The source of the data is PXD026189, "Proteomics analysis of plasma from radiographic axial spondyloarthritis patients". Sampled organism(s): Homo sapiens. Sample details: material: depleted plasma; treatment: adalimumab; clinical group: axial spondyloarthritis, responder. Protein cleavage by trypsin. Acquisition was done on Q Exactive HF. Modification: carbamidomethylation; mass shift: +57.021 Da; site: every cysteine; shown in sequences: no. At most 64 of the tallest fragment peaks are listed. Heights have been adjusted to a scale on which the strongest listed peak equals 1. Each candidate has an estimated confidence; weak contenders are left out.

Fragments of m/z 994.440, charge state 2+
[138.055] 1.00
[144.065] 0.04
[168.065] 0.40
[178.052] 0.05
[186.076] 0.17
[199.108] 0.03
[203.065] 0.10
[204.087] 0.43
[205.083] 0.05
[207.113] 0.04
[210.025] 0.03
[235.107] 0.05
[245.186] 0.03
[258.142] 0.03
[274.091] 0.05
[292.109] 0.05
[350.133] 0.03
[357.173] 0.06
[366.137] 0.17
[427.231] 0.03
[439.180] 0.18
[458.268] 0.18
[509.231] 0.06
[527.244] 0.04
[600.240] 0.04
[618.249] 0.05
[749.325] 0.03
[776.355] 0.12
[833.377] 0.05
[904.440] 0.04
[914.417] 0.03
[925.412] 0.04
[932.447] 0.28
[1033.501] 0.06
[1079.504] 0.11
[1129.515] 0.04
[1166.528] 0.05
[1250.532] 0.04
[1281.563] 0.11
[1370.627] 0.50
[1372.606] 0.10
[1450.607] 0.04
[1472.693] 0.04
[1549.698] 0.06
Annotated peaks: y2+ +DA 205.083, y3+ +S 292.109, y4+ +F 439.180, y11+ 1129.515, y14+ +PGS 1370.627, b4+ 357.173, b6+ +CT 618.249, b15+ 1450.607, b16+ +V 1549.698, b6-H2O+ 600.240, internal-DYA 350.133
Candidate peptides:
  ADIGCTPGSGKDYAGVFSDA 90%
Formula: C84H126N22O32S
Bonds covered: 7 of 19
Protein: Complement C3 (C3, P01024)
Protein positions: 623-642
Precursor neutral mass: 1986.865 Da
Termini: one end was not made by the enzyme
Order taken from the database: A1-G4, C5-T6, P7-S9, G10-G15, D19-A20